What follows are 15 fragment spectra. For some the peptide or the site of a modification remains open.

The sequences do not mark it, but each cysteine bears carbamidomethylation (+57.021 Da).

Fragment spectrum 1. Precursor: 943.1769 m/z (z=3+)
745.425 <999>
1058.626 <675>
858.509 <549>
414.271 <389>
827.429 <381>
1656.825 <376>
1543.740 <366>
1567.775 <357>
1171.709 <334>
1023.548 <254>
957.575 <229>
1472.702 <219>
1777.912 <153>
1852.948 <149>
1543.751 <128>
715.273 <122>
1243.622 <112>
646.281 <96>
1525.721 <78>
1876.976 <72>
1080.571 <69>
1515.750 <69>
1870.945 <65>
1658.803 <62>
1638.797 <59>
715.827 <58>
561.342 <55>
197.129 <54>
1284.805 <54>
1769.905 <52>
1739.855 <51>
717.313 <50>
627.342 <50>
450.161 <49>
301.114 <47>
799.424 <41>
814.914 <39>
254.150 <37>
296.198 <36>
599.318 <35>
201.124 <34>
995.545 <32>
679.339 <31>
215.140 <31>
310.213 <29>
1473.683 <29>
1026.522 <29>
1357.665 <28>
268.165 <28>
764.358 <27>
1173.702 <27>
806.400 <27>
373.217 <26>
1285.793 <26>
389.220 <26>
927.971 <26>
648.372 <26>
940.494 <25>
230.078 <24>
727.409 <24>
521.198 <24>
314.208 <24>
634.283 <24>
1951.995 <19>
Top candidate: ILREDGE[+14.0157]PVGYNDALITVLPSFPGIK
How sure: medium
Competing matches: ILRE[+14.0157]DGEPVGYNDALITVLPSFPGIK - very low
Precursor neutral mass: 2826.509 Da
Matched peaks for the first candidate:
ion	m/z
y4+	414.27
y5+	561.34
y6+	648.37
y7+	745.43
y7++	373.22
y8+	858.51
y9+	957.58
y10+	1058.63
y11+	1171.71
y12+	1284.81
b5+	627.34
b7+	827.43
b9+	1023.55
b10+	1080.57
b11+	1243.62
b12+	1357.67
b12++	679.34
b13+	1472.70
b14+	1543.74
b15+	1656.83
b16+	1769.91
b17+	1870.95
y7-H2O+	727.41
b14-H2O+	1525.72
b15-H2O+	1638.80
b17-H2O+	1852.95
b18-H2O+	1952.00
a14+	1515.75
internal PV	197.13
internal TV	201.12
internal IT	215.14
internal ND	230.08
internal PVG	254.15
internal PGI	268.17
internal ITV-H2O	296.20
internal NDA	301.11
internal VLP	310.21
internal ITV	314.21
internal GYND	450.16
internal PSFPGI	599.32
internal PVGYND	646.28

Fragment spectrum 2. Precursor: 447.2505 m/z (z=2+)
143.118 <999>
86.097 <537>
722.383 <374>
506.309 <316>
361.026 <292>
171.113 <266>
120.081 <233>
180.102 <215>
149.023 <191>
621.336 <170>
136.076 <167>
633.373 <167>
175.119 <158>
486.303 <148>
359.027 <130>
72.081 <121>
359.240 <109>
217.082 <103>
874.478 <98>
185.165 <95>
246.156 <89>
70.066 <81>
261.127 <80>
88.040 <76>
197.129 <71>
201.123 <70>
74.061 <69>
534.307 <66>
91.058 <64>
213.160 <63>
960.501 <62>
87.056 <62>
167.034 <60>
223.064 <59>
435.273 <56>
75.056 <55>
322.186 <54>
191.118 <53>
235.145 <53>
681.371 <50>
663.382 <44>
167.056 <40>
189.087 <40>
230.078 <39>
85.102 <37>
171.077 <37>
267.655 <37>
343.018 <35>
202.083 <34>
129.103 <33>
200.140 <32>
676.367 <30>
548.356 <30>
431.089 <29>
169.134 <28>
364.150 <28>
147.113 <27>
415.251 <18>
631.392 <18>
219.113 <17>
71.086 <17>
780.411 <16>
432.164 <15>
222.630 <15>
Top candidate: GITDFIAR via the M+1 peak
How sure: low
Competing matches: VATDFLAR via the M+1 peak - low
Precursor neutral mass: 892.486 Da (M+1 peak)
Matched peaks for the first candidate:
ion	m/z
y1+	175.12
y2+	246.16
y3+	359.24
y4+	506.31
y5+	621.34
y6+	722.38
b2+	171.11
a2+	143.12
internal TD-CO	189.09
internal TD	217.08
internal TDF	364.15
immonium T	74.06
immonium L/I	86.10
immonium D	88.04
immonium F	120.08

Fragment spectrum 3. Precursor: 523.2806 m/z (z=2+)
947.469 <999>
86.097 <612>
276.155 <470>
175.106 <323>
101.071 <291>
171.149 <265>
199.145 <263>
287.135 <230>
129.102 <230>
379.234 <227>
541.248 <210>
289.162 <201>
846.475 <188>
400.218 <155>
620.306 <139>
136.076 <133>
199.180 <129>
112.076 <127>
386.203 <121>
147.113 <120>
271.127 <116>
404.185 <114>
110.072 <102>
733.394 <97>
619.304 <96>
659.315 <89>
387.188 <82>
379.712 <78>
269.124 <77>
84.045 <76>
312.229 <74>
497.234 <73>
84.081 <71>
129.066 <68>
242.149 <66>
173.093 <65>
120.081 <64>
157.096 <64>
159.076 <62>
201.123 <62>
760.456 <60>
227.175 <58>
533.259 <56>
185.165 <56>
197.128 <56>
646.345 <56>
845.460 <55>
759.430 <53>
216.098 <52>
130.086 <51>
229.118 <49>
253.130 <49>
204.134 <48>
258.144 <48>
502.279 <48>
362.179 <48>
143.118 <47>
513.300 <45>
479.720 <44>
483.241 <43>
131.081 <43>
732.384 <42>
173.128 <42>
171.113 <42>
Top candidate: ASQLLEQT[+27.9949]K
How sure: fairly high
Formula: C44H76N12O17 | Matched intensity: 36% | Backbone bonds with an ion: 6 of 8 | Precursor neutral mass: 1044.547 Da
Matched peaks:
ion	m/z
y1+	147.11
y2+	276.16
y4+	533.26
y5+	646.35
y6+	759.43
b2+	159.08
b3+	287.14
b4+	400.22
b5+	513.30
y1-H2O+	129.10
y1-NH3+	130.09
y2-H2O+	258.14
y3-H2O+	386.20
y3-NH3+	387.19
b3-H2O+	269.12
a2+	131.08
immonium E-H2O	84.05
immonium K-NH3	84.08
immonium L/I	86.10
immonium Q	101.07

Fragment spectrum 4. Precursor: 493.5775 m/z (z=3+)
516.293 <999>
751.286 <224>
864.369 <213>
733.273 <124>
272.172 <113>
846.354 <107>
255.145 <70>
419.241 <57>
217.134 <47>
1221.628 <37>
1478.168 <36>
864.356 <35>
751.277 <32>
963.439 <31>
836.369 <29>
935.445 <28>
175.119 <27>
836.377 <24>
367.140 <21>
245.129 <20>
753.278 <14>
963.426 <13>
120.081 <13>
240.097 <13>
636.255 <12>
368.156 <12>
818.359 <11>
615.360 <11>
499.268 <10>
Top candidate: EQQIDDLVPFPR with a sodium ion in place of a proton (+21.982 Da); the site is not settled
How sure: fairly high
Precursor neutral mass: 1477.711 Da
Matched peaks:
ion	m/z
y1+	175.12
y2+	272.17
y3+	419.24
y4+	516.29
y5+	615.36
y10+	1221.63
b5+	636.26
b6+	751.29
b7+	864.37
b8+	963.44
y2-NH3+	255.15
y4-NH3+	499.27
b2-H2O+	240.10
b3-H2O+	368.16
b6-H2O+	733.27
b7-H2O+	846.35
a7+	836.38
a8+	935.45
internal PF-CO	217.13
internal PF	245.13
immonium F	120.08

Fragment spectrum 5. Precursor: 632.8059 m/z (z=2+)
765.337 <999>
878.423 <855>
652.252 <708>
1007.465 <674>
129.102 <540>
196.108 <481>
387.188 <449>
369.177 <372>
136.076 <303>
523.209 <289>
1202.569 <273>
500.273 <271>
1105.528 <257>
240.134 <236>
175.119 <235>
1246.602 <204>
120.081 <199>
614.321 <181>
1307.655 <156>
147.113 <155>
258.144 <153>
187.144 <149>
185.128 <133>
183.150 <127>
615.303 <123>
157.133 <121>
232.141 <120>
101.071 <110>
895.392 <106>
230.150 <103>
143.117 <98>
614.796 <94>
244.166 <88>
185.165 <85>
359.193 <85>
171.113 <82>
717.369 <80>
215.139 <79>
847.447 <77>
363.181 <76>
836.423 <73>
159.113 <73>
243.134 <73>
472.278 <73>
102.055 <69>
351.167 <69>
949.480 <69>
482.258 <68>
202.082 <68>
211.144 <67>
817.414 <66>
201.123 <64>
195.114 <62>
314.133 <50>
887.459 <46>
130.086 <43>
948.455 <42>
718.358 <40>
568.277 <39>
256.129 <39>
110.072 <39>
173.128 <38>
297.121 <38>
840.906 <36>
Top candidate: [+27.9949]-TKELLECMGR
How sure: medium
Competing matches: T[+27.9949]KELLECMGR - very low
Precursor neutral mass: 1263.597 Da
Matched peaks for the first candidate:
ion	m/z
y1+	175.12
y2+	232.14
y3+	363.18
y4+	523.21
y5+	652.25
y6+	765.34
y7+	878.42
y8+	1007.47
y9++	568.28
b2+	258.14
b3+	387.19
b4+	500.27
b2-H2O+	240.13
b3-H2O+	369.18
b4-H2O+	482.26
a1+	102.06
a2+	230.15
a3+	359.19
a4+	472.28
internal EL-CO	215.14
internal EL	243.13

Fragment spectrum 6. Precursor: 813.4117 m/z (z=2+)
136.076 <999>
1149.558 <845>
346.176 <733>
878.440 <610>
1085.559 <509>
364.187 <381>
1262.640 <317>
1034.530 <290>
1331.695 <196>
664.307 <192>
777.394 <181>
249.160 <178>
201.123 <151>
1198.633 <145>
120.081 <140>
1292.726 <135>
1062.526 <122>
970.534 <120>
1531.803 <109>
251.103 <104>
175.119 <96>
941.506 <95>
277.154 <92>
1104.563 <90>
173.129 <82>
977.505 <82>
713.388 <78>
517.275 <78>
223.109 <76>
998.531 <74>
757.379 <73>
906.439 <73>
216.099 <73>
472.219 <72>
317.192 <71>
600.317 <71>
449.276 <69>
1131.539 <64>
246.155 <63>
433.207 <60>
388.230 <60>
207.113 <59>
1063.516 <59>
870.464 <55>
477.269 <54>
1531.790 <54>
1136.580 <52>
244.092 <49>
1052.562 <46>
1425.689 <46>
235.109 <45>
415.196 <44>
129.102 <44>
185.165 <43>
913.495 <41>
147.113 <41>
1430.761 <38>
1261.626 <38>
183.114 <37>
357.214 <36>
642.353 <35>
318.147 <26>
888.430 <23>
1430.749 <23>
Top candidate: LSYLS[+27.9949]GVTIM[+15.9949]EAAAR
How sure: fairly high
Formula: C70H116N18O24S | Matched intensity: 74% | Backbone bonds with an ion: 13 of 14 | Precursor neutral mass: 1624.809 Da
Matched peaks:
ion	m/z
y1+	175.12
y2+	246.16
y3+	317.19
y4+	388.23
y5+	517.28
y6+	664.31
y7+	777.39
y8+	878.44
y9+	977.51
y10+	1034.53
y11+	1149.56
y12+	1262.64
y13+	1425.69
b2+	201.12
b3+	364.19
b4+	477.27
y7-CH4SO+	713.39
y10-CH4SO+	970.53
y11-CH4SO+	1085.56
y11-H2O+	1131.54
b2-H2O+	183.11
b3-H2O+	346.18
a2+	173.13
a4+	449.28
internal SY-CO	223.11
internal YL-CO	249.16
internal SY	251.10
internal YL	277.15
immonium Y	136.08

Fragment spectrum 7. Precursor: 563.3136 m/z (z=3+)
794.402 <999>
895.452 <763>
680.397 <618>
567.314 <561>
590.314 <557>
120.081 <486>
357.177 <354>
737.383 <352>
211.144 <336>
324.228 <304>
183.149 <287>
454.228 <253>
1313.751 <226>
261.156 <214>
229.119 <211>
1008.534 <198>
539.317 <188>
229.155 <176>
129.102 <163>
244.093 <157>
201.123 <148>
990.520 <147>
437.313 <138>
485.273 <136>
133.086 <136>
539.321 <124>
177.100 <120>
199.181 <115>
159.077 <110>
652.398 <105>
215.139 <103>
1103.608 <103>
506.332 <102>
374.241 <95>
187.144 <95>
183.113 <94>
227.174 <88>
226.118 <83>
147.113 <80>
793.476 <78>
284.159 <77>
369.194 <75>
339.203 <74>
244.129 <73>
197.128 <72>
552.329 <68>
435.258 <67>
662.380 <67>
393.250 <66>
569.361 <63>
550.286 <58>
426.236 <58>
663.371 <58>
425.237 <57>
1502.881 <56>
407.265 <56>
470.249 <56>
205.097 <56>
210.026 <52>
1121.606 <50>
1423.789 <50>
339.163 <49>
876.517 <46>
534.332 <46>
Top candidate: LDQPIILTGFST[+27.9949]LNK
How sure: low
Competing matches: LDQPIILTGFS[+27.9949]TLNK - low
Precursor neutral mass: 1686.919 Da
Matched peaks for the first candidate:
ion	m/z
y1+	147.11
y2+	261.16
y3+	374.24
y5+	590.31
y6+	737.38
y6++	369.19
y7+	794.40
y8+	895.45
y9+	1008.53
b2+	229.12
b3+	357.18
b4+	454.23
b5+	567.31
b6+	680.40
b7+	793.48
y1-H2O+	129.10
y2-NH3+	244.13
y4-H2O+	485.27
y9-H2O+	990.52
y10-H2O+	1103.61
y12-H2O+	1313.75
b3-H2O+	339.16
b5-NH3+	550.29
b6-H2O+	662.38
b6-NH3+	663.37
b8-H2O+	876.52
a2+	201.12
a4+	426.24
a5+	539.32
a6+	652.40
internal TG	159.08
internal PI-CO	183.15
internal LT-CO	187.14
internal LT-H2O	197.13
internal II-CO	199.18
internal GF	205.10
internal PI	211.14
internal LT	215.14
internal QP	226.12
internal II	227.17
internal DQ	244.09
internal PII	324.23
internal QPI	339.20
internal PIIL	437.31
immonium F	120.08

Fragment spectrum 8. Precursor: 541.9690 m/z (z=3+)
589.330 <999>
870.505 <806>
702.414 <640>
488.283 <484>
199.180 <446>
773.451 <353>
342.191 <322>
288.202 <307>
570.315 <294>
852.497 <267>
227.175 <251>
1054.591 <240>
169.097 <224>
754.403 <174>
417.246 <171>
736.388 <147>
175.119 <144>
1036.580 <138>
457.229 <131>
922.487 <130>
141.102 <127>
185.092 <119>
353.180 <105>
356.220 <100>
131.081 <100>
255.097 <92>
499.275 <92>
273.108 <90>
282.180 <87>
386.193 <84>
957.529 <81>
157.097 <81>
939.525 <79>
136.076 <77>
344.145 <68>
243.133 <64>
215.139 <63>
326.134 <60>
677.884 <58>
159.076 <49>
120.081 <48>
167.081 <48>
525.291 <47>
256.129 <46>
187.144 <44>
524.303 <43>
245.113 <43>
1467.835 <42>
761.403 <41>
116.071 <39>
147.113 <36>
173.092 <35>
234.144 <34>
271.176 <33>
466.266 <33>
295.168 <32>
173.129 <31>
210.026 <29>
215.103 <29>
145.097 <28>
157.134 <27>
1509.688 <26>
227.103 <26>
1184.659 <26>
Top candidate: LLEE[+14.0157]APSPALTAELR
How sure: fairly high
Competing matches: LLE[+14.0157]EAPSPALTAELR - very low
Formula: C72H122N18O24 | Matched intensity: 88% | Backbone bonds with an ion: 13 of 14 | Precursor neutral mass: 1622.885 Da
Matched peaks for the first candidate:
ion	m/z
y1+	175.12
y2+	288.20
y3+	417.25
y4+	488.28
y5+	589.33
y5++	295.17
y6+	702.41
y7+	773.45
y8+	870.51
y9+	957.53
y10+	1054.59
b2+	227.18
b3+	356.22
b4+	499.28
b5+	570.32
b7+	754.40
b9+	922.49
y2-NH3+	271.18
y8-H2O+	852.50
y9-H2O+	939.53
y10-H2O+	1036.58
b7-H2O+	736.39
a2+	199.18
internal AP-CO	141.10
internal TA-CO	145.10
internal PS-CO	157.10
internal PS-H2O	167.08
internal AP	169.10
internal TA	173.09
internal PS	185.09
internal LT-CO	187.14
internal E[+14.0157]A	215.10
internal LT	215.14
internal LE	243.13
internal EE[+14.0157]-CO	245.11
internal EE[+14.0157]-H2O	255.10
internal APS	256.13
internal EE[+14.0157]	273.11
internal PAL	282.18
internal EE[+14.0157]A-H2O	326.13
internal EE[+14.0157]A	344.15
internal APSP	353.18
internal LEE[+14.0157]	386.19
internal LEE[+14.0157]A	457.23
internal PSPAL	466.27

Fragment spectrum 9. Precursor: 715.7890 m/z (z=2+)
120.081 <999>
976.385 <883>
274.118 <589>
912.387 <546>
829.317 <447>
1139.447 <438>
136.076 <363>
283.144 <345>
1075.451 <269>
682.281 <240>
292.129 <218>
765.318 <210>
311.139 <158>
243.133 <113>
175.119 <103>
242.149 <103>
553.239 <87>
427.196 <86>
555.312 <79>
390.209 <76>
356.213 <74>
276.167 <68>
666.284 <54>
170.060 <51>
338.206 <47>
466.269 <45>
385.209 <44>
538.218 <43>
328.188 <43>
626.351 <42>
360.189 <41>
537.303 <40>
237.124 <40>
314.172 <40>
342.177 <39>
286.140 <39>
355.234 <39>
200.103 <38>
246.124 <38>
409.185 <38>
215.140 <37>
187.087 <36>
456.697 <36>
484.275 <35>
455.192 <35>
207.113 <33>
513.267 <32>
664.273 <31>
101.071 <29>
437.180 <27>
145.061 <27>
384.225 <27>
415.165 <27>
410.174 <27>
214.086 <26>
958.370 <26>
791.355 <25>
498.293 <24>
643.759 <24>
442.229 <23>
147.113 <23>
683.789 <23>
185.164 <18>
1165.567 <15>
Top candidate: GSFYFM[+15.9949]EM[+31.9898]NTR
How sure: fairly high
Formula: C61H87N15O21S2 | Matched intensity: 80% | Backbone bonds with an ion: 9 of 10 | Precursor neutral mass: 1429.563 Da
Matched peaks:
ion	m/z
y1+	175.12
y2+	276.17
y3+	390.21
y4+	553.24
y5+	682.28
y6+	829.32
y6++	415.17
y7+	976.39
y8+	1139.45
y9++	643.76
b2+	145.06
b3+	292.13
b4+	455.19
y5-H2O+	664.27
y6-CH4SO+	765.32
y7-CH4SO+	912.39
y7-H2O+	958.37
y8-CH4SO+	1075.45
b3-H2O+	274.12
b4-H2O+	437.18
a4+	427.20
parent-CH4SO++	683.79
internal FY-CO	283.14
internal FY	311.14
immonium F	120.08
immonium Y	136.08

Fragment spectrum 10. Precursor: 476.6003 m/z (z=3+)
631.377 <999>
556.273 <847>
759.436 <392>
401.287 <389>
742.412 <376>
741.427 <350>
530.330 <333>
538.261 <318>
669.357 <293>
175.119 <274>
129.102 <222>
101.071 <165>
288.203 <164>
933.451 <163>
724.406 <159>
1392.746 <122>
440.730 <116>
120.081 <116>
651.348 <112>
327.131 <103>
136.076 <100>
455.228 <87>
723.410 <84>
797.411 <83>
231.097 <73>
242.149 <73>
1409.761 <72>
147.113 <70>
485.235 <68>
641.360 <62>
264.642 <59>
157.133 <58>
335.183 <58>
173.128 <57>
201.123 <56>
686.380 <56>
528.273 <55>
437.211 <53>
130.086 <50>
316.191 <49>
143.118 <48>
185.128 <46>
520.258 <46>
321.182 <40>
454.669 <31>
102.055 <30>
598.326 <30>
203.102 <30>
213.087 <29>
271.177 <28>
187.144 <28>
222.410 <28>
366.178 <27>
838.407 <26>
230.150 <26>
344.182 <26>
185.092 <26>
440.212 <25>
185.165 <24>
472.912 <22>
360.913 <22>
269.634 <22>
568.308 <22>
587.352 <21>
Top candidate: TKN[-17.0265]GTALQTELIR
How sure: medium
Precursor neutral mass: 1426.779 Da
Matched peaks:
ion	m/z
y1+	175.12
y2+	288.20
y3+	401.29
y4+	530.33
y5+	631.38
y5++	316.19
y6+	759.44
b2+	230.15
b5+	485.24
b6+	556.27
b7+	669.36
b7++	335.18
b8+	797.41
y2-NH3+	271.18
y6-H2O+	741.43
y6-NH3+	742.41
b4-H2O+	366.18
b6-H2O+	538.26
b6-H2O++	269.63
b7-H2O+	651.35
b9-H2O++	440.73
a7+	641.36
internal AL-CO	157.13
internal AL	185.13
internal TE-CO	203.10
internal TE-H2O	213.09
internal TE	231.10
internal LQ	242.15
internal N[-17.0265]GTA	327.13
internal TEL	344.18
immonium Q	101.07
immonium E	102.06

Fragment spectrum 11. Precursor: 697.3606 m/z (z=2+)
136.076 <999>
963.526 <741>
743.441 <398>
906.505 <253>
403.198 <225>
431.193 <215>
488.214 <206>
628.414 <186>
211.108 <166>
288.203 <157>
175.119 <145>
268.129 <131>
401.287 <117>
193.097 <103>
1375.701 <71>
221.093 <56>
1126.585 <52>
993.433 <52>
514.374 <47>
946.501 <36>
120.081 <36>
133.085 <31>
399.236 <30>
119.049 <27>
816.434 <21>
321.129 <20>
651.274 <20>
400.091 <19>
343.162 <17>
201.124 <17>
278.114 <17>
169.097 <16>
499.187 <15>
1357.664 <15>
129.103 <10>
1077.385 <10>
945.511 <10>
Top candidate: LN[-17.0265]GYGYDNLILR
How sure: medium
Precursor neutral mass: 1392.707 Da
Matched peaks:
ion	m/z
y1+	175.12
y2+	288.20
y3+	401.29
y4+	514.37
y5+	628.41
y6+	743.44
y7+	906.51
y8+	963.53
y9+	1126.59
b2+	211.11
b3+	268.13
b4+	431.19
b5+	488.21
b6+	651.27
b9+	993.43
y8-H2O+	945.51
y8-NH3+	946.50
b2-H2O+	193.10
a4+	403.20
internal GY	221.09
internal GYG	278.11
internal DNL	343.16
immonium Y	136.08

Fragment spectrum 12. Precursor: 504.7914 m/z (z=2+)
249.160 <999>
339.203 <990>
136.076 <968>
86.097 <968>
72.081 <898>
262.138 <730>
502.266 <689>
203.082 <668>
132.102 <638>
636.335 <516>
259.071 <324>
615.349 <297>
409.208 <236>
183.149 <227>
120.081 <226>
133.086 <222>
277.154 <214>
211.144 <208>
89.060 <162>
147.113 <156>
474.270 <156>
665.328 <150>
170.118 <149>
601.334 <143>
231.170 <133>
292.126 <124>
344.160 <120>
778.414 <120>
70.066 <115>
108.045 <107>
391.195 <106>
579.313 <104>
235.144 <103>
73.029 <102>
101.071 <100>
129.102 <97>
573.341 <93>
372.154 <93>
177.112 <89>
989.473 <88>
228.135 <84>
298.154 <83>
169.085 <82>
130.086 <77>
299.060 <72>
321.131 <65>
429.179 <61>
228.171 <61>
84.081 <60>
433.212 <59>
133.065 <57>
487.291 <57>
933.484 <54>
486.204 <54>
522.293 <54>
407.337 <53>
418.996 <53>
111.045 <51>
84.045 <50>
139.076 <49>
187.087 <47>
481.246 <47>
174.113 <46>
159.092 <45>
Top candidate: YIPIQYVL
How sure: medium
Precursor neutral mass: 1007.568 Da
Matched peaks:
ion	m/z
y1+	132.10
y2+	231.17
y4+	522.29
b2+	277.15
b4+	487.29
b5+	615.35
b6+	778.41
a2+	249.16
internal PIQ	339.20
internal QYV	391.20
internal PIQY	502.27
internal PIQYV	601.33
immonium P	70.07
immonium V	72.08
immonium Q-NH3	84.05
immonium L/I	86.10
immonium Q	101.07
immonium Y	136.08

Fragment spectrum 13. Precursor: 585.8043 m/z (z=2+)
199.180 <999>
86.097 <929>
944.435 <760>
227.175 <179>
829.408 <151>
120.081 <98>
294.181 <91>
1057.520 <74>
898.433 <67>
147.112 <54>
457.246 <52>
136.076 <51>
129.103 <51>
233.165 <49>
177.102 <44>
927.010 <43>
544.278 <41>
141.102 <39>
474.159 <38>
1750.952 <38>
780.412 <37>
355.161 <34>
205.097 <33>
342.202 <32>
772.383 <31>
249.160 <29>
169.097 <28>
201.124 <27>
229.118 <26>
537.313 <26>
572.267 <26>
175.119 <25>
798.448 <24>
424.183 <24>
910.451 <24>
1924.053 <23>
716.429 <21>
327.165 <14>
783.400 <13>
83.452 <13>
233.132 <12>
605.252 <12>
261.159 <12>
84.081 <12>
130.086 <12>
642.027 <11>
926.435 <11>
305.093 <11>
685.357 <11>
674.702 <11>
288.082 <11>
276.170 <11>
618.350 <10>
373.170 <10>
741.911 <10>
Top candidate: LIDGSIS[+27.9949]YFK
How sure: medium
Competing matches: LIDGS[+27.9949]ISYFK - very low
Precursor neutral mass: 1169.594 Da
Matched peaks for the first candidate:
ion	m/z
y1+	147.11
y2+	294.18
y3+	457.25
y4+	572.27
y5+	685.36
y6+	772.38
y7+	829.41
y8+	944.44
y9+	1057.52
b2+	227.18
b3+	342.20
y1-H2O+	129.10
y1-NH3+	130.09
y2-H2O+	276.17
a2+	199.18
internal SI	201.12
internal ID	229.12
internal IDGS	373.17
immonium K-NH3	84.08
immonium L/I	86.10
immonium F	120.08
immonium Y	136.08

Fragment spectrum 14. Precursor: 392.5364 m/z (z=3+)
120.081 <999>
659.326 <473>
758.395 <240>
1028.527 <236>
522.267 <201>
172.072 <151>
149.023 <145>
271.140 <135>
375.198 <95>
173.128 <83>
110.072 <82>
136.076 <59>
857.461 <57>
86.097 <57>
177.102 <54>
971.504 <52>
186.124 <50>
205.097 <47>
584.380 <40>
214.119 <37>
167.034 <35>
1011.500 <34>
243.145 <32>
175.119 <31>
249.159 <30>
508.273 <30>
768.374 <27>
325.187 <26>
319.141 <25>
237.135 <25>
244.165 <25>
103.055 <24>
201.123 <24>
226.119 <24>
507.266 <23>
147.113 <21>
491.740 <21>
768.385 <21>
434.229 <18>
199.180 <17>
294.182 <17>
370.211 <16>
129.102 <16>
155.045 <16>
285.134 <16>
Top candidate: FGNVVHFGE[+14.0157]R
How sure: fairly high
Formula: C54H78N16O14 | Matched intensity: 79% | Backbone bonds with an ion: 8 of 9 | Precursor neutral mass: 1174.587 Da
Matched peaks:
ion	m/z
y1+	175.12
y3+	375.20
y4+	522.27
y5+	659.33
y6+	758.40
y7+	857.46
y8+	971.50
y9+	1028.53
b2+	205.10
b3+	319.14
y9-NH3+	1011.50
a2+	177.10
internal GN	172.07
internal NV-CO	186.12
internal NV	214.12
internal VH	237.14
internal GNV	271.14
internal HF	285.13
internal GNVV	370.21
immonium H	110.07
immonium F	120.08

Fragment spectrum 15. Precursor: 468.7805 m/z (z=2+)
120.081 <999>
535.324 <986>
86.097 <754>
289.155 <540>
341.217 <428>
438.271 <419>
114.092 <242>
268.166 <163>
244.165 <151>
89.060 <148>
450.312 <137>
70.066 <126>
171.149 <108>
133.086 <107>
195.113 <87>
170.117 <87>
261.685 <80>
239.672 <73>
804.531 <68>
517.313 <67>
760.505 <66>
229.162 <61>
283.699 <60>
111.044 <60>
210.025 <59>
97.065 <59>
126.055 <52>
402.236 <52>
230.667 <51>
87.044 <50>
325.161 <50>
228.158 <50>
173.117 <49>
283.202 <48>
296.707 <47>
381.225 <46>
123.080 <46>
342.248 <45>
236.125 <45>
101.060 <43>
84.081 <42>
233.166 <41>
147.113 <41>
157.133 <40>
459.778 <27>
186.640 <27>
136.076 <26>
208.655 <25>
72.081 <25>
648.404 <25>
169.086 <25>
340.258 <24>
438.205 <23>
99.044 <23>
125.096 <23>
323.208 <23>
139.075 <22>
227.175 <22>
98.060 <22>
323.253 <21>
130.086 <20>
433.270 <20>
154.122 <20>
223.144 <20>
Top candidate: [+27.9949]-IFLPPPPK
How sure: fairly high
Formula: C48H73N9O10 | Matched intensity: 69% | Backbone bonds with an ion: 6 of 7 | Precursor neutral mass: 935.546 Da
Matched peaks:
ion	m/z
y1+	147.11
y2+	244.17
y3+	341.22
y4+	438.27
y5+	535.32
y5++	268.17
y6+	648.40
b2+	289.16
b3+	402.24
y1-NH3+	130.09
y3-H2O+	323.21
a1+	114.09
parent-H2O++	459.78
internal PP	195.11
immonium P	70.07
immonium K-NH3	84.08
immonium L/I	86.10
immonium F	120.08

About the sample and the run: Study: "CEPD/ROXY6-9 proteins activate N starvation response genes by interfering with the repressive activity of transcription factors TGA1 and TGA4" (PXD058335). Sample from Arabidopsis thaliana. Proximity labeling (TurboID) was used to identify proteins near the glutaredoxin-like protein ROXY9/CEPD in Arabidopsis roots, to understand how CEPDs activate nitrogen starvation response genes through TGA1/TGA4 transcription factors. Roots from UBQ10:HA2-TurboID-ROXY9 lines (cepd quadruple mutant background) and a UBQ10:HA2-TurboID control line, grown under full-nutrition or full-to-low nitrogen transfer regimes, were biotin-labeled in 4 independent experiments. Proteins were digested with trypsin. The peptides were measured on Q Exactive HF. Peaks come from MaxQuant's processed lists, in which most multiply charged fragments are given as 1+.